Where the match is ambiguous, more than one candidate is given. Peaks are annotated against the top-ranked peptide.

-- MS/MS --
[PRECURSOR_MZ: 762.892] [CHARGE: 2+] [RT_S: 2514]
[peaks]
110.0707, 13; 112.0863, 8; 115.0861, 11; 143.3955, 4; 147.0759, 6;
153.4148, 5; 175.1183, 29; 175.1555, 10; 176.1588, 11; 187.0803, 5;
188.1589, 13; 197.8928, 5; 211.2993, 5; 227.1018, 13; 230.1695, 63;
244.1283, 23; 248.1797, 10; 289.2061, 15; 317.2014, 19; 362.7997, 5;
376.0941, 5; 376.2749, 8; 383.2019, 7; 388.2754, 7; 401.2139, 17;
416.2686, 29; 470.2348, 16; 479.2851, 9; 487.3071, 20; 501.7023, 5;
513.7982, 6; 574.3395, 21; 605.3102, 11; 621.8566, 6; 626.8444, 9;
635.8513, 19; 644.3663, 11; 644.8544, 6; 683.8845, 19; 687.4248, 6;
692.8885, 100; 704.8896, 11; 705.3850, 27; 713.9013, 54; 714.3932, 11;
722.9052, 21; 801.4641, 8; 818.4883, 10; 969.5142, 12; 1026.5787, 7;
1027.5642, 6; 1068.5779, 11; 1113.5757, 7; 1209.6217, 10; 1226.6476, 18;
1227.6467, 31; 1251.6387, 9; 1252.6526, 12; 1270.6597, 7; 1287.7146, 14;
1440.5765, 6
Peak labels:
immonium R-17: 112.0863
y_1: 175.1183
cleaved tag: 230.1695
a_1: 289.2061
b_1: 317.2014
y_3-18: 383.2019
a_2: 388.2754
y_3: 401.2139
b_2: 416.2686
y_4-98: 470.2348
b_7^2: 479.2851
b_3: 487.3071
b_8-98^2: 513.7982
b_4: 574.3395
b_10-98^2: 626.8444
b_5: 687.4248
parent-98^2: 713.9013
b_6: 801.4641
b_8-98: 1026.5787
Peptide call: (+229.16)-SVASLNRS(+79.97)PER, almost certain, 99%
Modified residues: a TMT 6/10/11-plex tag on the N-terminus and phosphorylation on S8
Elemental formula: C57[13C]4H107N19[15N]O23P
Cleavages seen: 9 of 10
Protein's organism: Homo sapiens
Neutral mass: 1523.769 Da

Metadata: Sample source (organism): Homo sapiens. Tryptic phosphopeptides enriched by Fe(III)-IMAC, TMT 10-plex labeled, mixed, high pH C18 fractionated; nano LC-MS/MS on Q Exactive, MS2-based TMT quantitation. Sample details: material: biliary tract cancer cells; strain: KKU-055; time: 30 min; extract: Fe(III)-IMAC phosphopeptide enrichment. The digesting enzyme was trypsin. Instrument: Q Exactive.